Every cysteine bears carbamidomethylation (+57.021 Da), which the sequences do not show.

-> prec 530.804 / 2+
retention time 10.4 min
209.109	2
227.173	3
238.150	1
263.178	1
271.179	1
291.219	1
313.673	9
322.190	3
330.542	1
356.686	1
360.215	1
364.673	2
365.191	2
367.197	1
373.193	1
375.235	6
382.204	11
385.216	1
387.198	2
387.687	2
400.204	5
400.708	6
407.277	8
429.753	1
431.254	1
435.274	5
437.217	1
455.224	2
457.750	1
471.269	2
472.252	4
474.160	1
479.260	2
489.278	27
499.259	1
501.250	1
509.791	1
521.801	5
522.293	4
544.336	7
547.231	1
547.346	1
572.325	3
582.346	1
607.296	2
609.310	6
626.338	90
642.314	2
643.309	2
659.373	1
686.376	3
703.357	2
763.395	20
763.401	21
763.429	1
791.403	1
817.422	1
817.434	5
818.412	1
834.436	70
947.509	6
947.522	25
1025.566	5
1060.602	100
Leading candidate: LLAHHNSLR
Probability: 99%
Runners-up: n/a
Mods: none
Theoretical neutral mass: 1059.5938 Da
Matched intensity: 81%
Bonds covered: 6 of 8
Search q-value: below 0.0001
Measured neutral mass: 1059.593 Da
Fragment annotation:
| m/z | ion |
|---|---|
| 1060.602 | parent |
| 626.338 | y_5 |
| 834.436 | y_7 |
| 489.278 | y_4 |
| 947.522 | y_8 |
| 763.395 | y_6 |
| 382.204 | y_6++ |
| 313.673 | y_5++ |
| 407.277 | a_4 |
| 544.336 | a_5 |
| 609.310 | y_5-NH3 |
| 375.235 | y_3 |
| 435.274 | b_4 |
| 521.801 | parent-H2O++ |
| 522.293 | parent-NH3++ |
| 472.252 | y_4-NH3 |
| 686.376 | b_6 |
| 572.325 | b_5 |
| 227.173 | b_2 |
| 322.190 | internal-LAH |
| 471.269 | y_4-H2O |
| 373.193 | y_6-H2O++ |
| 817.422 | y_7-NH3 |
| 271.179 | y_2-NH3 |

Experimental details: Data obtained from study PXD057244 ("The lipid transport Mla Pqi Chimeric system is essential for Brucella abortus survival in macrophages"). The biological source of the sample is Brucella abortus. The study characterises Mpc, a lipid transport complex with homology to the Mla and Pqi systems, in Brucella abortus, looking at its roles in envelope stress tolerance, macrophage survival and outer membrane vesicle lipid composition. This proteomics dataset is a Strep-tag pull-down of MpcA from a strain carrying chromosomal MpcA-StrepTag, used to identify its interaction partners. Experimental condition: material: cell lysate; extract: Strep-tag affinity pull-down of MpcA (MagStrep XT beads). Protease for the digest: trypsin. Instrument used: timsTOF Pro.